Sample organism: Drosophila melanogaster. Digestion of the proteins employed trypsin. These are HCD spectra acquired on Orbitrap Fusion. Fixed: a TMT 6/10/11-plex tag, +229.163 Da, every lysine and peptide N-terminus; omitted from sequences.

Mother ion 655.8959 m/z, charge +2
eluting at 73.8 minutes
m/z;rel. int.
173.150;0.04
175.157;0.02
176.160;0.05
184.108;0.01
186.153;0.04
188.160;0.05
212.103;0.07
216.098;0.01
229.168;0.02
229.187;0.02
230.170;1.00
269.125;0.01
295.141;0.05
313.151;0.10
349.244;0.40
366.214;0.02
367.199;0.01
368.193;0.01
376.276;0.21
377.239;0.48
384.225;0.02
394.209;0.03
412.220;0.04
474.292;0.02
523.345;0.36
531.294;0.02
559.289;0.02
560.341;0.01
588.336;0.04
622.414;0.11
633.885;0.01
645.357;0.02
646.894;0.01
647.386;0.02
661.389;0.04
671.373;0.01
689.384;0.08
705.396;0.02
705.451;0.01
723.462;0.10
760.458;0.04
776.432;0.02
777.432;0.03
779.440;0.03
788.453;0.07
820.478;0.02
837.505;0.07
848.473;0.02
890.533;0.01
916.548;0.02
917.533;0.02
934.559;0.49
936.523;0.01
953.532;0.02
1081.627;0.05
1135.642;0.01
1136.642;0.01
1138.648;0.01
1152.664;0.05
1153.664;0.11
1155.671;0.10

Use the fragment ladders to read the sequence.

Precursor: m/z 655.8959; charge: 2+; neutral mass: 1309.777 Da.

y series from the C-terminal end, starting value H2O + H+ (19.018):
y1 376.276: +357.258 = K(+229.16)
y2 523.345: +147.069 = F
y3 622.414: +99.069 = V
y4 723.462: +101.048 = T
y5 837.505: +114.043 = N
y6 934.559: +97.054 = P
MH+ - last y ion: 376.23 = F with the terminal +229.16

b series, N-terminal end first, starting from the mass of a proton (1.007):
b1 377.239: +376.232 = F with the terminal +229.16
b2 474.292: +97.053 = P
b3 588.336: +114.044 = N
b4 689.384: +101.048 = T
b5 788.453: +99.069 = V
Whole peptide (MH+, less water) minus the last b ion: 504.32 = a gap that may be F + K(+229.16) (this step gives no order)

Peptide match FPNTVFK; calc. mass 1309.780 Da.

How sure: 99%
Identified fragments:
cleaved tag: 230.170
y6: 934.559
b1: 377.239
a1: 349.244
y2: 523.345
y1: 376.276
y3: 622.414
y4: 723.462
int. PNT: 313.151
b4: 689.384
b5: 788.453
y5: 837.505
int. PN: 212.103
int. PNT-H2O: 295.141
b3: 588.336
a5: 760.458
int. PNTV: 412.220
a4: 661.389
y6-H2O: 916.548
precursor-NH3++: 647.386
y6-NH3: 917.533
y5-NH3: 820.478
b2: 474.292
int. PNTVF: 559.289
a3: 560.341
b4-H2O: 671.373
int. NT: 216.098
int. PN-CO: 184.108
precursor-H2O++: 646.894
y4-H2O: 705.451